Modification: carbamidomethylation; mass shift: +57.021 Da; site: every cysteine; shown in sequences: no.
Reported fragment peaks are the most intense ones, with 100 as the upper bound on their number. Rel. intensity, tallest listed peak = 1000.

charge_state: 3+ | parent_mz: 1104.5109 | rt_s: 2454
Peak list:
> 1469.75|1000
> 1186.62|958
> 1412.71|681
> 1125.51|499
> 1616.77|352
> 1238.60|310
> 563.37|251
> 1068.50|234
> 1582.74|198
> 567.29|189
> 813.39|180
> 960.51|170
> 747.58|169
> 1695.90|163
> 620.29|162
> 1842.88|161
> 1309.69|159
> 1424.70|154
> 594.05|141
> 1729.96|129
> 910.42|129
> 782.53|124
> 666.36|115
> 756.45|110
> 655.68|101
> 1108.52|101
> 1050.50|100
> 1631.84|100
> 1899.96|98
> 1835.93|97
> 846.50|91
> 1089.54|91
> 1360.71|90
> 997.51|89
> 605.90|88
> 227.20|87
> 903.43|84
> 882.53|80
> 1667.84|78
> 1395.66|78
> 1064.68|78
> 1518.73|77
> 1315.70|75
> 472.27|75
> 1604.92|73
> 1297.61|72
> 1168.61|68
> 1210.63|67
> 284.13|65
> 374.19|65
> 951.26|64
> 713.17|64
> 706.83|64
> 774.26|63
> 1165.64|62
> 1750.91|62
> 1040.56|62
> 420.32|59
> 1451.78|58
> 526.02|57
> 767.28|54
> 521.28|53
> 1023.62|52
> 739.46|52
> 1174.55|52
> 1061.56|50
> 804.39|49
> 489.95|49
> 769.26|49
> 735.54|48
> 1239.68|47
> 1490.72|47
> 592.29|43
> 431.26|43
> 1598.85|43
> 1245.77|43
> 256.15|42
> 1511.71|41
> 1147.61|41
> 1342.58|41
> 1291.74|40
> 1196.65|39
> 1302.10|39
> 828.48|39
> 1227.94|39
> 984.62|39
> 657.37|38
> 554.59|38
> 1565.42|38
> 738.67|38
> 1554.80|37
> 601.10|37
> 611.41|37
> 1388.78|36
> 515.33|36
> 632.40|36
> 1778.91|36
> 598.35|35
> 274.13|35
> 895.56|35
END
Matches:
1) RAEDYM[Oxidation]QSAGIADSALFGPEPEFFVFDSAK - very strong
Mods: oxidation on M6 | Precursor mass error: -0.6 ppm | Explained intensity: 68% | Cleavages seen: 21 of 29 | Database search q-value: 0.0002 | Neutral mass: 3310.511 Da
Fragment ions:
  420.32 y4
  472.27 b4
  563.37 b10(2+)
  567.29 y5
  594.05 y10(2+)
  655.68 b12(2+)
  666.36 y6
  735.54 y13(2+)
  756.45 b14(2+)
  813.39 y7
  882.53 a7
  910.42 b7
  960.51 y8
  997.51 b8
  1050.50 b9-18
  1068.50 b9
  1089.54 y9
  1108.52 b10-17
  1125.51 b10
  1168.61 y10-18
  1186.62 y10
  1210.63 a11
  1238.60 b11
  1239.68 b11 13C
  1297.61 y11-18
  1309.69 b12
  1315.70 y11
  1395.66 y12-17
  1412.71 y12
  1424.70 b13
  1451.78 y13-18
  1469.75 y13
  1511.71 b14
  1582.74 b15
  1598.85 y14-18
  1616.77 y14
  1695.90 b16
  1729.96 y15
  1842.88 b17
  1899.96 b18

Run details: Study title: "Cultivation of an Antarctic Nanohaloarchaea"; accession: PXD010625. Sample conditions: run type: fraction series; organism: Candidatus Nanohaloarchaeum antarcticus with Halorubrum lacusprofundi (enrichment co-culture); material: cells (whole cell protein extract); extract: SDS-PAGE gel slice, in-gel trypsin digest; fraction: gel slice 52-95 kDa. The peptides come from proteins digested with trypsin. MS/MS acquired on Orbitrap Fusion Lumos. Low-resolution MS/MS; allow 0.5 m/z on fragment masses.